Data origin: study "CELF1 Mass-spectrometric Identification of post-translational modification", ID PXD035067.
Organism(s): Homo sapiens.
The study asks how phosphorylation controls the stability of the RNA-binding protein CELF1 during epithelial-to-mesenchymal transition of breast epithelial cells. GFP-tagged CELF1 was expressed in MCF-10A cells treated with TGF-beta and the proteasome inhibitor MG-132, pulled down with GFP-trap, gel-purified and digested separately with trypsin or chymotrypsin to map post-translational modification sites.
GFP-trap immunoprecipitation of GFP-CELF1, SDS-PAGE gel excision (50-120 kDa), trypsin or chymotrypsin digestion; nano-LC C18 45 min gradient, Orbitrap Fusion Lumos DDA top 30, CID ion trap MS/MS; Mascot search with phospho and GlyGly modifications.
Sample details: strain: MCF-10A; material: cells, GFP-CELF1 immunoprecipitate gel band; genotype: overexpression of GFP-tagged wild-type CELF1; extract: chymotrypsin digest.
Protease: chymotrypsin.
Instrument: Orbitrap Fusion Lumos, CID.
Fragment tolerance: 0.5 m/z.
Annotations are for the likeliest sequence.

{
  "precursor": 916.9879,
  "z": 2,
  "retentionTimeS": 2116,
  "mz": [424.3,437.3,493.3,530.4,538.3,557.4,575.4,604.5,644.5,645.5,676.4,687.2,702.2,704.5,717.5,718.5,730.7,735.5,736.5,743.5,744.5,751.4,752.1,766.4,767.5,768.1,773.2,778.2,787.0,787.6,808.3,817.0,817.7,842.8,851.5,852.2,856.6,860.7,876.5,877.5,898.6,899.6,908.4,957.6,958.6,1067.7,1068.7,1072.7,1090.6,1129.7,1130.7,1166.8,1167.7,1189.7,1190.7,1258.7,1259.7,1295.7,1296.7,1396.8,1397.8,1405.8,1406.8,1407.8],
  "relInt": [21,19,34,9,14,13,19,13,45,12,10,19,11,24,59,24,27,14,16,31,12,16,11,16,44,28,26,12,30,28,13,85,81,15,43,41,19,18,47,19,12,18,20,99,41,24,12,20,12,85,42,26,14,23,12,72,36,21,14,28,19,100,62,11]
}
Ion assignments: 530.4 y4+, 644.5 y5+ +N, 743.5 y6+ +V, 856.6 y7+ +L, 957.6 y8+ +T, 1072.7 y9+ +D, 1129.7 y10+ +G, 1258.7 y11+ +E, 1405.8 y12+ +F, 767.5 y13++ +K, 817.0 y14++ +V, 575.4 b5+, 704.5 b6+ +E, 876.5 b8+ +GD, 1090.6 b10+ +TL, 1189.7 b11+ +V, 787.0 b14++ +NRI, 851.5 b15++ +E, 557.4 b5-H2O+, 676.4 a6+, 645.5 y5+ iso1, 877.5 b8+ iso1, 958.6 y8+ iso1, 1130.7 y10+ iso1, 1190.7 b11+ iso1, 1259.7 y11+ iso1, 1406.8 y12+ iso1
Putative peptide: AEVKFEGDTLVNRIEL [firm]
Formula: C81H133N21O27 | Theoretical neutral mass: 1831.9680 Da | Precursor error: -3.7 ppm | Protein: Green fluorescent protein (GFP, P42212) | Protein's organism: Aequorea victoria | Specificity: one end was not made by the enzyme